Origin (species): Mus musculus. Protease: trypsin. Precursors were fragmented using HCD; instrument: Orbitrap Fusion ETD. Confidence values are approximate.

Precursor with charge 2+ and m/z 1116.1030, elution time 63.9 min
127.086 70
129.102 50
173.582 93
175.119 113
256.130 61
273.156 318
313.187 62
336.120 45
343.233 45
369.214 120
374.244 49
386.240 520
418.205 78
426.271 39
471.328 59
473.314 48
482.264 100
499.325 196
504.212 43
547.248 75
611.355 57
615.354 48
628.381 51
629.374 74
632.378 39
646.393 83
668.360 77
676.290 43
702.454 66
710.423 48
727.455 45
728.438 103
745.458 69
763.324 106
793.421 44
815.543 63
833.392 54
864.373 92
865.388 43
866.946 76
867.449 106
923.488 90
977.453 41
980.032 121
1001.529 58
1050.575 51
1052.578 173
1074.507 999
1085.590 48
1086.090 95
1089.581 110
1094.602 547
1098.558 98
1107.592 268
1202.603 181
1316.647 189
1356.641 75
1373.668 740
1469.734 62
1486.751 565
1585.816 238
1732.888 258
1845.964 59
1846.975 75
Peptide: (+43.01)-TKLIFVLGNKPLTSEENER
Estimated probability: 60%
Other candidates: TK(+43.01)LIFVLGNKPLTSEENER (30%)
Observed mass: 2230.191 Da
Fragment assignments, assuming the first:
* 175.119 = y1
* 256.130 = b2-NH3
* 273.156 = b2
* 369.214 = b3-NH3
* 374.244 = int(LIF)
* 386.240 = b3
* 418.205 = y3
* 471.328 = a4
* 473.314 = int(LIFV)
* 499.325 = b4
* 547.248 = y4
* 628.381 = b5-H2O
* 646.393 = b5
* 676.290 = y5
* 727.455 = b6-H2O
* 728.438 = b6-NH3
* 745.458 = b6
* 763.324 = y6
* 864.373 = y7
* 866.946 = y15++
* 867.449 = y15++ iso1
* 923.488 = y16++
* 977.453 = y8
* 980.032 = y17++
* 1074.507 = y9
* 1107.592 = prec-NH3++
* 1202.603 = y10
* 1316.647 = y11
* 1356.641 = y12-NH3
* 1373.668 = y12
* 1469.734 = y13-NH3
* 1486.751 = y13
* 1585.816 = y14
* 1732.888 = y15
* 1845.964 = y16
* 1846.975 = y16 iso1